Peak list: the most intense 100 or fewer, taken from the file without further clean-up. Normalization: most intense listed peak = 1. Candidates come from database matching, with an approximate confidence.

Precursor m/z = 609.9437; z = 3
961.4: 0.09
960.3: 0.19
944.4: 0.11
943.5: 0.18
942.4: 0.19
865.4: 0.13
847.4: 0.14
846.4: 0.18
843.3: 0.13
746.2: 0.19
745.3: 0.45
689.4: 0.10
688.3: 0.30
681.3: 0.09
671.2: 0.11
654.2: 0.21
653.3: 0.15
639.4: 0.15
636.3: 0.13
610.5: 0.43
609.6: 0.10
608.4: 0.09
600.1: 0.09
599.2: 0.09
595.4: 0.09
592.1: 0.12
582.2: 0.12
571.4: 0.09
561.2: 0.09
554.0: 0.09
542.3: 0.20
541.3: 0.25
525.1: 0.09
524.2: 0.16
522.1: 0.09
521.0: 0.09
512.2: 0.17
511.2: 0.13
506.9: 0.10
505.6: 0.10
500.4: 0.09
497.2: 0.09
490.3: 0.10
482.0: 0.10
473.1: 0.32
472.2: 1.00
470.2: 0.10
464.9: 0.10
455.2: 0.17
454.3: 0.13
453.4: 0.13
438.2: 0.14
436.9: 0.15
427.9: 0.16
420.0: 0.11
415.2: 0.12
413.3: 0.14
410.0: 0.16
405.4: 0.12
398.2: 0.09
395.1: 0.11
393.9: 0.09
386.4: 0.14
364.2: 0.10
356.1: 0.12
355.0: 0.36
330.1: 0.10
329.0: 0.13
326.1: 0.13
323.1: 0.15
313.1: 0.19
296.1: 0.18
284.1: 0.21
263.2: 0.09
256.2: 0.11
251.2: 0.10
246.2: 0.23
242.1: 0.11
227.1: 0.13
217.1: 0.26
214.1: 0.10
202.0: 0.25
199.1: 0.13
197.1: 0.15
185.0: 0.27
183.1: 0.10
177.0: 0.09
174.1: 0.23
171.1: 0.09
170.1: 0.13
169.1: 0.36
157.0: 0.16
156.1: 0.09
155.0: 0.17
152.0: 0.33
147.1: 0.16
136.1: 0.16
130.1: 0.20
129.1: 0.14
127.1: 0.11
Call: NSGPVSEVNTGFS(ph)PEVK (99%)
Mods: phosphorylation on S13 | Monoisotopic mass: 1826.8088 Da | Mass error: +0.3 ppm | Share of listed intensity explained: 26% | Cleavages seen: 8 of 16 | Protein's organism: Mus musculus
Assignments: y4 472.2; y7-H3PO4 745.3; y4 M+1 473.1; y6-H3PO4 688.3; b2 202.0; y5-H3PO4 541.3; y2 246.2; a2 174.1; y7-H3PO4 M+1 746.2; b5 455.2; y1 147.1; y5 639.4; b7-H2O 653.3; y7 843.3; b7 671.2; y6-H3PO4 M+1 689.4

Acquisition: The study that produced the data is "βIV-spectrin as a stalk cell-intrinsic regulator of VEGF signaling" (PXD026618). The sample was prepared from Mus musculus. Sample details: material: endothelial cells; extract: phosphopeptide enrichment, Fe-NTA. MS used: Orbitrap Fusion Lumos. Fragment m/z values are accurate only to about 0.5.